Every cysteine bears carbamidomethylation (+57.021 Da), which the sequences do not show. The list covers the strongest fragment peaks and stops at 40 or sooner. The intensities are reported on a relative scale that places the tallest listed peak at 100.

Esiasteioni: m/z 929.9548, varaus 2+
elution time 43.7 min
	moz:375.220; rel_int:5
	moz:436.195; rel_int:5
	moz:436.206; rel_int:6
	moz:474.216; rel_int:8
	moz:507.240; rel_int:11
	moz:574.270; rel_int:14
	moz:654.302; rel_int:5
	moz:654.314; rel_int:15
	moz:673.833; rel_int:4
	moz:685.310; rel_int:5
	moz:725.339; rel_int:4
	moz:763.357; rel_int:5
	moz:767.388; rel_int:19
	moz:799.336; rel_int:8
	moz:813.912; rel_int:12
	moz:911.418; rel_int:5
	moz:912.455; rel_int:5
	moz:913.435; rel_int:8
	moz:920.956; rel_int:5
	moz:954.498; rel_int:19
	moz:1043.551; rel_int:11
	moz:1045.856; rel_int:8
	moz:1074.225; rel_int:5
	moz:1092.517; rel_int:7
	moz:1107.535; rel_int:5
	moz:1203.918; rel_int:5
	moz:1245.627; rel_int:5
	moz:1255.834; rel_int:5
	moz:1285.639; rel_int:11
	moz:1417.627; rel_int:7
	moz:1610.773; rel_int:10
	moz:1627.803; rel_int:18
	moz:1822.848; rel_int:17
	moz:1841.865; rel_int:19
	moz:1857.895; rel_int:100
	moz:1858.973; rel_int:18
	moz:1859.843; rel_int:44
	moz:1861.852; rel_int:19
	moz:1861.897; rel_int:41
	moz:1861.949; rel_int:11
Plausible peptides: {"MVNQTNQLYIFASSDK": 0.90}
Mods: none | Molecular formula: C81H127N21O27S | Precursor mass error: +1.0 ppm | Explained intensity: 24% | Cleavages seen: 6 of 15 | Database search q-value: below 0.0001 | Protein: Molecular chaperone GroES (D1632_00595, A0A3M7LG16) | Measured neutral mass: 1857.895 Da | Order not shown by the fragments: M1-T5, N6-Q7, L8-Y9, S13-K16
Assigned peaks: 436.206 = y4 | 507.240 = y5 | 654.314 = y6 | 767.388 = y7 | 1043.551 = y9 | 1285.639 = y11 | 574.270 = b5 | 1092.517 = b9 | 912.455 = y8-H2O | 913.435 = y8-NH3 | 1610.773 = y14-H2O | 799.336 = b7-NH3 | 920.956 = prec-H2O(2+)

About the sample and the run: This sample is of Chryseobacterium nematophagum origin. Sample conditions: material: culture supernatant (secreted proteins); time: overnight culture; extract: TCA precipitation. Peptides were produced with trypsin as the protease. Recorded on timsTOF HT.